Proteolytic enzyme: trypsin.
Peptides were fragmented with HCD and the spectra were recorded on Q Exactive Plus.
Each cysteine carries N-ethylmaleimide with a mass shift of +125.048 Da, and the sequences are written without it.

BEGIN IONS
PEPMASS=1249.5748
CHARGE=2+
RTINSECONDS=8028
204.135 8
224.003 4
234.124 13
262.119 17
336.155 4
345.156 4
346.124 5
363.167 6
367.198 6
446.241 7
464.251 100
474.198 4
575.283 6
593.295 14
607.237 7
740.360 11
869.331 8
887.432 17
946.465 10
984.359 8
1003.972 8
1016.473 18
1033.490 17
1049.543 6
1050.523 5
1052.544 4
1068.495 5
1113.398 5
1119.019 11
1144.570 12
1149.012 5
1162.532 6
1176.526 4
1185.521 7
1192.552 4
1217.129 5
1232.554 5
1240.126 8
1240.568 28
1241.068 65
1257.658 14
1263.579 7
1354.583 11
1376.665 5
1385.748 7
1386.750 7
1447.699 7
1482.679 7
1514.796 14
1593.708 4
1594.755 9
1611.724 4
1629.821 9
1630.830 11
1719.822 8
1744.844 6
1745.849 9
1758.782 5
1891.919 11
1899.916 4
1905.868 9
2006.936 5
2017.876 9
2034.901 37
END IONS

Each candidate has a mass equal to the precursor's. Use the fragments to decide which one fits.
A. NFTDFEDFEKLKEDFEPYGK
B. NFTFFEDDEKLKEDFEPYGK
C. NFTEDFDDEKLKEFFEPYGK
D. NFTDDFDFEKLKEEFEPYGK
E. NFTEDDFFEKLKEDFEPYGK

(C)
In terms of matched b and y ions, the counts are 17 for A, 14 for B, 33 for C, 14 for D and 21 for E.

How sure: very high, 99%
Assigned peaks: 204.135 is y2, 367.198 is y3, 464.251 is y4, 593.295 is y5, 740.360 is y6, 887.432 is y7, 1016.473 is y8, 1144.570 is y9, 1257.658 is y10, 1385.748 is y11, 1514.796 is y12, 1629.821 is y13, 1744.844 is y14, 1891.919 is y15, 946.465 is y15 2+, 2006.936 is y16, 1003.972 is y16 2+, 1068.495 is y17 2+, 1119.019 is y18 2+, 1192.552 is y19 2+, 262.119 is b2, 363.167 is b3, 607.237 is b5, 869.331 is b7, 984.359 is b8, 1113.398 is b9, 1354.583 is b11, 1482.679 is b12, 1611.724 is b13, 1758.782 is b14, 1905.868 is b15, 2034.901 is b16, 1176.526 is b19 2+, 446.241 is y4-H2O, 575.283 is y5-H2O, 345.156 is b3-H2O, 474.198 is b4-H2O, 1593.708 is b13-H2O, 2017.876 is b16-NH3, 234.124 is a2, 1240.568 is precursor-H2O 2+, 1241.068 is precursor-NH3 2+, 346.124 is TED internal, 1386.750 is y11 iso1, 1630.830 is y13 iso1, 1745.849 is y14 iso1